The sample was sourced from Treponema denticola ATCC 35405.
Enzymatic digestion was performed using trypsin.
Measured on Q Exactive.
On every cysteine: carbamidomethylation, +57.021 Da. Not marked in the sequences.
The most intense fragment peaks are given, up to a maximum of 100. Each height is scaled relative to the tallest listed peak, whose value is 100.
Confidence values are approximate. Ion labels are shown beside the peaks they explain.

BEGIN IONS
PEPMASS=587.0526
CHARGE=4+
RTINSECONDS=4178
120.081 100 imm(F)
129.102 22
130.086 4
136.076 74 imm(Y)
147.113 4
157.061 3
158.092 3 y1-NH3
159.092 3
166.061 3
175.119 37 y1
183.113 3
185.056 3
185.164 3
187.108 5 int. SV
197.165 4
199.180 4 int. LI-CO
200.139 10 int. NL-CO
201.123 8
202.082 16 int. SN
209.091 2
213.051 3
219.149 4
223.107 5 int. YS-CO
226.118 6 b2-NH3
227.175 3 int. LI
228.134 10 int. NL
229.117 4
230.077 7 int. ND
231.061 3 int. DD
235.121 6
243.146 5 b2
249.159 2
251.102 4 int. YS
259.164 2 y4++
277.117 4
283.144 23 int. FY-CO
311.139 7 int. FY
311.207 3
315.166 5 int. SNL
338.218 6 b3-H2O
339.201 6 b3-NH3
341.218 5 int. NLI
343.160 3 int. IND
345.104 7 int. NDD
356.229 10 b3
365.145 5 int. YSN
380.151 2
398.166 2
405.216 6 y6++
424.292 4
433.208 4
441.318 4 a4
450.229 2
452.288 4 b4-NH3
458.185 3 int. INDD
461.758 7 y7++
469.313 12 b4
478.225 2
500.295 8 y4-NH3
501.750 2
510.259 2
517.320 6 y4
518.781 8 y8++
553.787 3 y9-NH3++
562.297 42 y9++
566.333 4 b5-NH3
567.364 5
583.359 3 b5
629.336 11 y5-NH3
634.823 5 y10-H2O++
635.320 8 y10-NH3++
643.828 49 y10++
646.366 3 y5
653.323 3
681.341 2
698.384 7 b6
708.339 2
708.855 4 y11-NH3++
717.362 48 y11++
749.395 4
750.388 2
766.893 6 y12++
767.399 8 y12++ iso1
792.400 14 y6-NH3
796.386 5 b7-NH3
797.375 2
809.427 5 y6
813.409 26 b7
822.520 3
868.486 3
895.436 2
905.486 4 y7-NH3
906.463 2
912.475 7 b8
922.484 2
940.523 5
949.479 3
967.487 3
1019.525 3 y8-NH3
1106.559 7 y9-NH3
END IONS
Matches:
  KNLINDDVFYSNLYESVRR | confident
Calculated monoisotopic mass: 2344.1812 Da; Error: +0.1 ppm; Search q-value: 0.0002; Species: Treponema denticola; Measured neutral mass: 2344.181 Da; Residues whose order the peaks leave open: K1-N2, S16-R18